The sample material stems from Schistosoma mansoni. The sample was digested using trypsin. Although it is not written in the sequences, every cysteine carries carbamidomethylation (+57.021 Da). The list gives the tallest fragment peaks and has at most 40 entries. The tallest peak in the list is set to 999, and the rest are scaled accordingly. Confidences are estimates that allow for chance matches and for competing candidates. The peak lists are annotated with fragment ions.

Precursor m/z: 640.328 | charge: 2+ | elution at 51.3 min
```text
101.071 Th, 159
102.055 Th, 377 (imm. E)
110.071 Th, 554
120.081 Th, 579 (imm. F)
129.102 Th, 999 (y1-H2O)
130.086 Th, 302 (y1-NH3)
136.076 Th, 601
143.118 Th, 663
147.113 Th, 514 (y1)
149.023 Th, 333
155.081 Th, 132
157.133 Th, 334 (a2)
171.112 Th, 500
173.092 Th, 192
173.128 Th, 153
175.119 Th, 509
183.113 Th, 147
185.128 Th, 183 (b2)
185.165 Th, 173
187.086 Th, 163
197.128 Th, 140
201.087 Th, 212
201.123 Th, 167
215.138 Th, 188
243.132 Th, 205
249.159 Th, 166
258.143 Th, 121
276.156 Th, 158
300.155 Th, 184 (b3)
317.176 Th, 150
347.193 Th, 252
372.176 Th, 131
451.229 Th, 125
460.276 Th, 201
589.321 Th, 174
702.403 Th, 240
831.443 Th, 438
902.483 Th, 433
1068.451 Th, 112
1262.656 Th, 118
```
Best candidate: LADELNFSDKK [90%]
Modifications: none | Chemical formula: C56H90N14O20 | Calculated mass: 1278.6456 Da | Backbone bonds with an ion: 3 of 10 | From protein: Eukaryotic translation initiation factor 2 subunit 2 (C4QPK4) | Order not shown by the fragments: L1-A2, E4-K10